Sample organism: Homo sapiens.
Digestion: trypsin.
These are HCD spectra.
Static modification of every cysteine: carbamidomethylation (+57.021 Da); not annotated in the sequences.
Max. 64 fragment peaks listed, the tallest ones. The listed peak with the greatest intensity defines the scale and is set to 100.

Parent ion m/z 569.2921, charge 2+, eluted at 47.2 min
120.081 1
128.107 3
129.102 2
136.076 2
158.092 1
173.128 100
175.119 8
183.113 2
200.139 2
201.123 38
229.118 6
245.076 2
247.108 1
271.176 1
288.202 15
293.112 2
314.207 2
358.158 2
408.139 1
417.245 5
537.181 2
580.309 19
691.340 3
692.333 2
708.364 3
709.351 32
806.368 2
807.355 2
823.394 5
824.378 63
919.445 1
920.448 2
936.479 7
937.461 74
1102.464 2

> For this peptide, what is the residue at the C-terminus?
R, arginine.

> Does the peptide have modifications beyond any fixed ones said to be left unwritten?
Yes. Modification entry: deamidation on Q5.

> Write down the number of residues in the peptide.
Its length is 9 residues.

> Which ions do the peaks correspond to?
175.119: y1, 288.202: y2, 417.245: y3, 580.309: y4, 709.351: y5, 824.378: y6, 937.461: y7, 201.123: b2, 314.207: b3, 158.092: y1-NH3, 271.176: y2-NH3, 691.340: y5-H2O, 806.368: y6-H2O, 807.355: y6-NH3, 919.445: y7-H2O, 183.113: b2-H2O, 173.128: a2, 229.118: internal-ID, 245.076: internal-DQ[+0.9840], 293.112: internal-Q[+0.9840]Y, 358.158: internal-IDQ[+0.9840], 408.139: internal-DQ[+0.9840]Y, 537.181: internal-DQ[+0.9840]YE, 136.076: immonium Y

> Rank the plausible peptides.
SIIDQ[+0.9840]YELR
Reliability: firm

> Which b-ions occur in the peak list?
b2 and b3.

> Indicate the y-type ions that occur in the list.
y1, y2, y3, y4, y5, y6 and y7.

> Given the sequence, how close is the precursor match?
Taking 569.2930 as the calculated m/z, the error equals -1.5 ppm.

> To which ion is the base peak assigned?
You are looking at a2 at m/z 173.128, which corresponds to the first 2 residues (SI), charge 1+, minus CO.